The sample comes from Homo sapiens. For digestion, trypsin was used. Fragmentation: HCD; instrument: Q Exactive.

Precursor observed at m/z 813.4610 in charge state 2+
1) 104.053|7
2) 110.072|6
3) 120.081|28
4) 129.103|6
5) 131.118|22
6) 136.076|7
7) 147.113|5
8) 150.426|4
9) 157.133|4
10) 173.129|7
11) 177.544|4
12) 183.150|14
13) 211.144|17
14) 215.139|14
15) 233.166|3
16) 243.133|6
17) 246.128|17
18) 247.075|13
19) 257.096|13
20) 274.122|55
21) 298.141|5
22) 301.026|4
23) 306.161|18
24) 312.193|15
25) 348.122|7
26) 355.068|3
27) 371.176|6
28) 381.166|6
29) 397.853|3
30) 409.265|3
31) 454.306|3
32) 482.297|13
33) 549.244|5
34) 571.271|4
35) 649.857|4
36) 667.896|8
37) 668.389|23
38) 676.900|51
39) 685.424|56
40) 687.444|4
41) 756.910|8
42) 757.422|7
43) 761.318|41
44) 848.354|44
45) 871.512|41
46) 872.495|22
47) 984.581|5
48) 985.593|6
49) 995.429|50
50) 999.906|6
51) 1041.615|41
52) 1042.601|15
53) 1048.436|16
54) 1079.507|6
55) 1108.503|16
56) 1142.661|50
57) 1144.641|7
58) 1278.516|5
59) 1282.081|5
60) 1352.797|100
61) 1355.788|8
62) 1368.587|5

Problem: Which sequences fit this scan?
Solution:
  IC(+57.02)PLTGLWPINTLK	99%

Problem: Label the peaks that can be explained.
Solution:
129.103: y1-H2O
147.113: y1
183.150: int. PL-CO
211.144: int. PL
215.139: int. LT
246.128: a2
274.122: b2
312.193: int. PLT
371.176: b3
482.297: int. PLTGL
667.896: y12-H2O++
668.389: y6-NH3
676.900: y12++
685.424: y6
756.910: y13++
871.512: y7
984.581: y8
1041.615: y9
1142.661: y10
1352.797: y12

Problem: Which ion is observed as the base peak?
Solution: m/z 1352.797 is identified as y12, representing the last 12 residues (PLTGLWPINTLK), charge 1+.